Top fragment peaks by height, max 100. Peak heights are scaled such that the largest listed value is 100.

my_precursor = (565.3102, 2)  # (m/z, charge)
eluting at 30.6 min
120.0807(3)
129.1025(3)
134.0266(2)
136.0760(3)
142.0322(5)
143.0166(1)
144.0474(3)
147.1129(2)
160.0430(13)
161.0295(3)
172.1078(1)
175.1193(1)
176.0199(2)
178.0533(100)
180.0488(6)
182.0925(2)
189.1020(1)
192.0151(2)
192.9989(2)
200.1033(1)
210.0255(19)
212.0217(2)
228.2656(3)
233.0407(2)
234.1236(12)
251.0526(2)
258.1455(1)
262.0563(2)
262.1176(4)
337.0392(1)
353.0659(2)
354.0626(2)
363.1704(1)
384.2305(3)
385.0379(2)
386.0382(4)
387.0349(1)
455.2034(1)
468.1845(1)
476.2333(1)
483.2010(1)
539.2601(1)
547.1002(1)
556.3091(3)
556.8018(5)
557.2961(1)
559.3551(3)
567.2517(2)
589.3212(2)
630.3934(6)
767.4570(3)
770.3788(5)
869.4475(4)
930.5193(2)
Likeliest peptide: QAYHAATVIR
Probability correct: 0.90
Other candidates: none
Modifications: none
Precursor neutral mass: 1128.606 Da
Ion assignments: 630.3934 = y6; 556.8018 = precursor-NH3^2; 384.2305 = y7^2; 767.4570 = y7; 136.0760 = immonium Y; 556.3091 = precursor-H2O^2; 559.3551 = y5; 930.5193 = y8; 182.0925 = b2-H2O; 483.2010 = b4-NH3; 175.1193 = y1; 363.1704 = b3; 200.1033 = b2; 172.1078 = a2

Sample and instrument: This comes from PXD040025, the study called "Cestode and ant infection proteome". The sample was sourced from Temnothorax nylanderi. Proteolysis was carried out with trypsin. Peptides were fragmented with HCD and the spectra were recorded on Q Exactive HF.